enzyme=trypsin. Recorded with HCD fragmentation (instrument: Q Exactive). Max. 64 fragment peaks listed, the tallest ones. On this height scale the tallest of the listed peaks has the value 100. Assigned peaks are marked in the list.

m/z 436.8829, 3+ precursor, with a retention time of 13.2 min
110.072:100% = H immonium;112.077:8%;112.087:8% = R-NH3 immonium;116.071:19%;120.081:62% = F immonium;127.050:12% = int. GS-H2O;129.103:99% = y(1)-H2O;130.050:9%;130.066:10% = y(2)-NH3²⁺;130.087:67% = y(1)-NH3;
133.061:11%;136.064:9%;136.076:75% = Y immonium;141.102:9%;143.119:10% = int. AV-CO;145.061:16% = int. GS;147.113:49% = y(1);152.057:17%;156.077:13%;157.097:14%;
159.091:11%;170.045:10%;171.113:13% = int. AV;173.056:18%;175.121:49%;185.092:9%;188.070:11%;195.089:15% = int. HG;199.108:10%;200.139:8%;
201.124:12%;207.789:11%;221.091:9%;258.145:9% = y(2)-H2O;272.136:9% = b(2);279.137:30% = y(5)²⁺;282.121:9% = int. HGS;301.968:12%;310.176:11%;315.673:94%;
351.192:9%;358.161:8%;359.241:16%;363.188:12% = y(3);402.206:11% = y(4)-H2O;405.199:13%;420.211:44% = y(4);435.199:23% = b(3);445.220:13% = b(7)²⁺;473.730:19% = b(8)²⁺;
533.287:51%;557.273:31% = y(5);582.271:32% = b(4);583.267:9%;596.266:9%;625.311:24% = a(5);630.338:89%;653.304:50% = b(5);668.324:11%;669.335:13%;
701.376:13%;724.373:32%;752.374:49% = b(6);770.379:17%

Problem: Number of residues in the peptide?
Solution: The peptide has 11 residues.

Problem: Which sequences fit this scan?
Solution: RDYFAVHGSEK (99%)

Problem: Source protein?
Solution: Small-subunit processome Utp12 domain-containing protein (BJF96_g2136, A0AA45AP15), residues 288 to 298 (not unique: other genes encoding it, 1).

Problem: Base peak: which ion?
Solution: m/z 110.072 is labelled H immonium, which refers to the immonium ion of histidine.

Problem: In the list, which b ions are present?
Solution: b2, b3, b4, b5, b6, b7 and b8.